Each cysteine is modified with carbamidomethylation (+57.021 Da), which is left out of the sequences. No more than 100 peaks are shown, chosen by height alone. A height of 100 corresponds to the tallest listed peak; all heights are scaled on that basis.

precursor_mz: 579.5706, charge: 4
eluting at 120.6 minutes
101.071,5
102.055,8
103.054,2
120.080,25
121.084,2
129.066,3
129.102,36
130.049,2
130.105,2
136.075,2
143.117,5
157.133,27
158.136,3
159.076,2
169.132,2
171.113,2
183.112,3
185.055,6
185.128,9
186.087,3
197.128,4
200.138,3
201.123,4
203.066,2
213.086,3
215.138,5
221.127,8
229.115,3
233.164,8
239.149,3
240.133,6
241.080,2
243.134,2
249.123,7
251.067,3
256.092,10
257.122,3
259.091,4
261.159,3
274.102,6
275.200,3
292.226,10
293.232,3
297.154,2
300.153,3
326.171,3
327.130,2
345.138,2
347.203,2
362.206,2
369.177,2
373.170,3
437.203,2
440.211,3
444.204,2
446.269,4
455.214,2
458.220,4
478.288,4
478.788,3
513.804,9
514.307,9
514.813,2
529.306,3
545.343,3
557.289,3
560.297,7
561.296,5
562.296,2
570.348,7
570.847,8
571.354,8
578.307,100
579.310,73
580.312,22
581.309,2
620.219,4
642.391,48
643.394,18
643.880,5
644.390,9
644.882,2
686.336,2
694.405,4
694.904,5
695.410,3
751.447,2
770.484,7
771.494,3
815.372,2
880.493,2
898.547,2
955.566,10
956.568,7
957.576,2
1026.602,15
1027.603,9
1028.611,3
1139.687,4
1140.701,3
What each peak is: {"347.203": "y3+ +TRA", "446.269": "y4+ +V", "545.343": "y5+ +V", "642.391": "y6+ +P", "770.484": "y7+ +K", "898.547": "y8+ +Q", "955.566": "y9+ +G", "478.288": "y9++", "1026.602": "y10+ +A", "513.804": "y10++", "1139.687": "y11+ +I", "570.348": "y11++", "643.880": "y12++ +F", "694.405": "y13++ +T", "185.128": "b2+ +AI", "300.153": "b3+ +D", "458.220": "b5+ +SA", "557.289": "b6+ +V", "686.336": "b7+ +E", "815.372": "b8+ +E", "369.177": "b4-H2O+", "440.211": "b5-H2O+", "157.133": "a2+", "129.066": "internal AG", "143.117": "internal AV-CO", "159.076": "internal SA", "169.132": "internal PV-CO", "171.113": "internal AV", "183.112": "internal VT-H2O", "185.055": "internal DS-H2O", "186.087": "internal GQ", "197.128": "internal PV", "201.123": "internal VT", "203.066": "internal DS", "215.138": "internal LT", "221.127": "internal TF-CO", "233.164": "internal FI-CO", "241.080": "internal EE-H2O", "243.134": "internal EL", "249.123": "internal TF", "256.092": "internal DSA-H2O", "257.122": "internal AGQ", "259.091": "internal EE", "261.159": "internal FI", "274.102": "internal DSA", "362.206": "internal LTF", "373.170": "internal DSAV", "101.071": "imm Q", "102.055": "imm E", "120.080": "imm F", "121.084": "imm F isotope", "158.136": "a2+ isotope", "478.788": "y9++ isotope", "514.307": "y10++ isotope", "514.813": "y10++ 2nd isotope", "570.847": "y11++ isotope", "571.354": "y11++ 2nd isotope", "643.394": "y6+ isotope", "694.904": "y13++ isotope", "695.410": "y13++ 2nd isotope", "771.494": "y7+ isotope", "956.568": "y9+ isotope", "957.576": "y9+ 2nd isotope", "1027.603": "y10+ isotope", "1028.611": "y10+ 2nd isotope"}
Likeliest peptide: AIDSAVEELTFIAGQKPVVTRA
Match confidence: high
Mods: none
Formula: C103H171N27O33
Monoisotopic mass: 2314.2533 Da
Precursor error: +0.0 ppm
Bond coverage: 17 of 21
Source protein: Large ribosomal subunit protein uL5 (rplE, P12877)
Residues: 49-70
Precursor neutral mass: 2314.253 Da

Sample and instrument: The biological source of the sample is Bacillus subtilis subsp. subtilis str. 168. Conditions of this sample: strain: 168 trp+; material: cells (intracellular proteins); extract: Lys-C digest; method: Q Exactive, HCD. Fragmentation type: HCD.